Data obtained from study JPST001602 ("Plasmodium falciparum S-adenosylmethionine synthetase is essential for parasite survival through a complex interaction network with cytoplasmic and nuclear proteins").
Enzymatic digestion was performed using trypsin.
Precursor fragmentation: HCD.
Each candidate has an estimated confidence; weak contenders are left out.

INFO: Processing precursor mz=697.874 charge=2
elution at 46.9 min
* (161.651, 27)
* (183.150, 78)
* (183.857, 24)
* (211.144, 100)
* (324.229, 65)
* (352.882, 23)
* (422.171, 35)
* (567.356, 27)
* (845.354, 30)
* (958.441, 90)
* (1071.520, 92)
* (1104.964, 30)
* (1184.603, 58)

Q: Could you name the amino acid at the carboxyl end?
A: The residue is lysine (K).

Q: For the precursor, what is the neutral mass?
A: 1393.733 Da, from (m/z − 1.00728) × 2.

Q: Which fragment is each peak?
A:
- y3 +C[Carbamidomethyl]DK, 422.171
- y6 +EFF, 845.354
- y7 +L, 958.441
- y8 +I, 1071.520
- y9 +L, 1184.603
- b2 +IP, 211.144
- b3 +L, 324.229
- a2, 183.150

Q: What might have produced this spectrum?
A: IPLILEFFC[Carbamidomethyl]DK
Estimated confidence: very high, 99%

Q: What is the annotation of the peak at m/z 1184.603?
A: The peak at m/z 1184.603 belongs to y9, i.e. the last 9 residues (LILEFFCDK), charge 1+.